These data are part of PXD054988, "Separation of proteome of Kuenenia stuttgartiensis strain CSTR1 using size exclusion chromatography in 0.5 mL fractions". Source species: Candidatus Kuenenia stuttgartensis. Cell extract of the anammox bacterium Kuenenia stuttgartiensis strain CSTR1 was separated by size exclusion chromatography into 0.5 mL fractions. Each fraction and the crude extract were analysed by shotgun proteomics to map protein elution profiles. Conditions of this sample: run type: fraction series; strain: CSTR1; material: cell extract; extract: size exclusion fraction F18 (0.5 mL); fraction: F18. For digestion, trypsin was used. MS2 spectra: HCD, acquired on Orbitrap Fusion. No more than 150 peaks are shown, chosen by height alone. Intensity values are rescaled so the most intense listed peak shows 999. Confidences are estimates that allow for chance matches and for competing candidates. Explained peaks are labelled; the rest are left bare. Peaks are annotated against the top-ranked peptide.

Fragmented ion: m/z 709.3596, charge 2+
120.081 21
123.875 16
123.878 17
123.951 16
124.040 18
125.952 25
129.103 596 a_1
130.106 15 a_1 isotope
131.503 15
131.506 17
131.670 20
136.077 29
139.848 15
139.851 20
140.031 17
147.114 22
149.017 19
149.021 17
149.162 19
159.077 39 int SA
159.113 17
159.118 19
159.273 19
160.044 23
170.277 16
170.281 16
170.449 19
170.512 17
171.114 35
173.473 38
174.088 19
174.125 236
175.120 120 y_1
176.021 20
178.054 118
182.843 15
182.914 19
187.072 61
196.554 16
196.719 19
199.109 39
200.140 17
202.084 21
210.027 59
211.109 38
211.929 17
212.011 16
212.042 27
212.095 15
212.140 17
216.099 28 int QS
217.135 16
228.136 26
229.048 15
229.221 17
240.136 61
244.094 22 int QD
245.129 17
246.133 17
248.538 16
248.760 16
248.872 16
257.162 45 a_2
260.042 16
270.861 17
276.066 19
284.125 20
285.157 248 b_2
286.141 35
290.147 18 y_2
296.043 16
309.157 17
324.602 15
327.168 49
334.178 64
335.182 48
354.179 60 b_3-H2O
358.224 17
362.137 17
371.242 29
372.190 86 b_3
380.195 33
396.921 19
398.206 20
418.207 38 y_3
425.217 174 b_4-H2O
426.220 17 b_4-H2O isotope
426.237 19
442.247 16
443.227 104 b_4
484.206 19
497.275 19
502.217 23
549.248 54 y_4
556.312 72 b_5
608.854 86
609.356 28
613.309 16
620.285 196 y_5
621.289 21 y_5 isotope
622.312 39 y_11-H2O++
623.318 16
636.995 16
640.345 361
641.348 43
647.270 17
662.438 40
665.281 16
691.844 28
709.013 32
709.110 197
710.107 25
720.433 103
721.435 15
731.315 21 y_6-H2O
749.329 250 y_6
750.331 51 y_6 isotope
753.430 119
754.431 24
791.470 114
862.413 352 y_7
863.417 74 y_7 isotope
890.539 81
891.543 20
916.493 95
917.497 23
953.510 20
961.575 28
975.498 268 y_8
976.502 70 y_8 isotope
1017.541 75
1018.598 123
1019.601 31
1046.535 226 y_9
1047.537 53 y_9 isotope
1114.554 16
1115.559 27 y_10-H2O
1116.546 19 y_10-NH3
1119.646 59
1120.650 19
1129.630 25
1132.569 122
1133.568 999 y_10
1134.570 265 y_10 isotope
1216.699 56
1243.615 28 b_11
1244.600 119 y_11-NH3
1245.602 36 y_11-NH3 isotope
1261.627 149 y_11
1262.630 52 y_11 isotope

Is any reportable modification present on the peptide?
Yes - carbamidomethylation on the N-terminus.

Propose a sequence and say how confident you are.
#1 (cam)-VQSALLEAMQDR 0.85

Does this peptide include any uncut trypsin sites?
Missed cleavages: none.

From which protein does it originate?
MoxR-like ATPase in aerotolerance operon (KsCSTR_19160, Q1Q2G9, Kuenenia stuttgartiensis), residues 126 to 137.